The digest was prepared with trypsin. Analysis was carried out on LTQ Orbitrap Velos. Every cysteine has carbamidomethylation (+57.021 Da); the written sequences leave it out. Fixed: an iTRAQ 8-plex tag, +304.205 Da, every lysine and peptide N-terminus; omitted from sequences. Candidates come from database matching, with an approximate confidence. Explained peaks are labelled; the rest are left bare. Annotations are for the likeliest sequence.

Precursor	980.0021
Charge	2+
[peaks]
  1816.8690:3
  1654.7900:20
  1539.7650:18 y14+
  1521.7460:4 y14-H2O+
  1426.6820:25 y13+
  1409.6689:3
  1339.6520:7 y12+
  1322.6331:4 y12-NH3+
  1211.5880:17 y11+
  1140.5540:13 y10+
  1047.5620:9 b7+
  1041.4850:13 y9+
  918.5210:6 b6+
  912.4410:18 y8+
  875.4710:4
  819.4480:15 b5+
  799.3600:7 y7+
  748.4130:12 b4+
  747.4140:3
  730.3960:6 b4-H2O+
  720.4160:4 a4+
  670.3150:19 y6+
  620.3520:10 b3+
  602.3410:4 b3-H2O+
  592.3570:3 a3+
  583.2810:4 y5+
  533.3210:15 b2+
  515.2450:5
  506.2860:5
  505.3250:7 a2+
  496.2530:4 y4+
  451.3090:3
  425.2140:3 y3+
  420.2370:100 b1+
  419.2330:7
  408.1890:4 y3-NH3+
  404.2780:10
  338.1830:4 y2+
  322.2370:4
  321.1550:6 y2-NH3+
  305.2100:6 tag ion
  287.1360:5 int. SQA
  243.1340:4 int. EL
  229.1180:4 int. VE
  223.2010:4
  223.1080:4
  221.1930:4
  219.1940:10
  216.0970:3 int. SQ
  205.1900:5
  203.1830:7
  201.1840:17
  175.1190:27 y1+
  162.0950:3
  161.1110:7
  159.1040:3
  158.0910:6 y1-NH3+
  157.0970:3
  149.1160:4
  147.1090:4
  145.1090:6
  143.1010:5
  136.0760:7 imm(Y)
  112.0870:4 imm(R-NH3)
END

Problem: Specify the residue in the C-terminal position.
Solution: Arginine [R].

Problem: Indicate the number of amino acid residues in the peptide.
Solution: It has 15 residues.

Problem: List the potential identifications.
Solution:
- DISQAVELESSASYR | almost certain, 99%